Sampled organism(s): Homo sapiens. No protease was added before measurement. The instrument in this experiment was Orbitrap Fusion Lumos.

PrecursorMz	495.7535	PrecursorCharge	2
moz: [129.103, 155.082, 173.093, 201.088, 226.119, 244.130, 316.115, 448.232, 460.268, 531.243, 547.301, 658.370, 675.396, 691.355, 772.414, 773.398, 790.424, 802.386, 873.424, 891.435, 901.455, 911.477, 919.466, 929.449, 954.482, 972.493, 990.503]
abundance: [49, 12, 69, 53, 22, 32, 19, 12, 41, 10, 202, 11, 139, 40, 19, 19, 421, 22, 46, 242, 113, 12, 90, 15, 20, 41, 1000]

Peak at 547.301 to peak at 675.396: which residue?
The two peaks differ by 128.095; this matches lysine (K), residue mass 128.095.

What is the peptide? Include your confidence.
AEDKSWRV
Certainty: 0.99

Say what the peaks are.
173.093 [a2] | 201.088 [b2] | 244.130 [int(DK)] | 316.115 [b3] | 460.268 [y3] | 531.243 [b5] | 547.301 [y4] | 658.370 [y5-17] | 675.396 [y5] | 772.414 [y6-18] | 773.398 [y6-17] | 790.424 [y6] | 873.424 [b7] | 901.455 [y7-18] | 919.466 [y7] | 990.503 [precursor]